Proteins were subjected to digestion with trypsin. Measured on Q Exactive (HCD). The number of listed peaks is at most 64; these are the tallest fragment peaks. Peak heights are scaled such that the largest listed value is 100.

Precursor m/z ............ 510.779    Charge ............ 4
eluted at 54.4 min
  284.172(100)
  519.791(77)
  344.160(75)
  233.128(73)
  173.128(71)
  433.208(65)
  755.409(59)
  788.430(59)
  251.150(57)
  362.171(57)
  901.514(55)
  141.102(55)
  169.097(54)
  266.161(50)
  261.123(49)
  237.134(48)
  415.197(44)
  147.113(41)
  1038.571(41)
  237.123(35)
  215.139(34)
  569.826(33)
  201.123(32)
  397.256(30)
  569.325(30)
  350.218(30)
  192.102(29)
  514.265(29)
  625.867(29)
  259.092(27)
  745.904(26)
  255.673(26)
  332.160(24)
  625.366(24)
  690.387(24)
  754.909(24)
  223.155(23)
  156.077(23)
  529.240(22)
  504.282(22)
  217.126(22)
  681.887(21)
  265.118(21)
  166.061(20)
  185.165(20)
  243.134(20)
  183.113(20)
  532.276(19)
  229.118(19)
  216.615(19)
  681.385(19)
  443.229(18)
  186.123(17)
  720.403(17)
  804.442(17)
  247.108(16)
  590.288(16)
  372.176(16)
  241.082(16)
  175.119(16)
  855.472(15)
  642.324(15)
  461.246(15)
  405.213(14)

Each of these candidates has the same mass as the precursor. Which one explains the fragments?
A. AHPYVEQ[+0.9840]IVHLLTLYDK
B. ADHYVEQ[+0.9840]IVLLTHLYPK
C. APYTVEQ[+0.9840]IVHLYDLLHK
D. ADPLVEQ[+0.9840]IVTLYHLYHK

C, i.e. APYTVEQ[+0.9840]IVHLYDLLHK. Matched b and y ion counts: 1 for A, 1 for B, 18 for C and 3 for D.

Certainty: secure
Fragment assignments: 141.102 a2, 147.113 y1, 169.097 b2, 173.128 internal TV-CO, 183.113 internal TV-H2O, 201.123 internal TV, 215.139 internal Q[+0.9840]I-CO, 223.155 internal HL-CO, 229.118 internal VE, 233.128 internal PY-CO, 237.123 internal YT-CO, 237.134 internal VH, 241.082 internal EQ[+0.9840]-H2O, 243.134 internal Q[+0.9840]I, 247.108 internal YT-H2O, 251.150 internal HL, 255.673 y4²⁺, 259.092 internal EQ[+0.9840], 261.123 internal PY, 265.118 internal YT, 266.161 y2-H2O, 284.172 y2, 332.160 b3, 344.160 internal PYT-H2O, 350.218 internal IVH, 362.171 internal PYT, 372.176 internal EQ[+0.9840]I, 397.256 y3, 405.213 a4, 415.197 b4-H2O, 433.208 b4, 504.282 a5, 514.265 b5-H2O, 519.791 y8²⁺, 529.240 internal HLYD, 532.276 b5, 569.325 y9²⁺, 569.826 y9²⁺ isotope, 625.366 y5, 625.867 y10²⁺, 681.385 y11-H2O²⁺, 681.887 y11-H2O²⁺ isotope, 690.387 y11²⁺, 745.904 y12-H2O²⁺, 754.909 y12²⁺, 788.430 y6, 804.442 y13²⁺, 901.514 y7, 1038.571 y8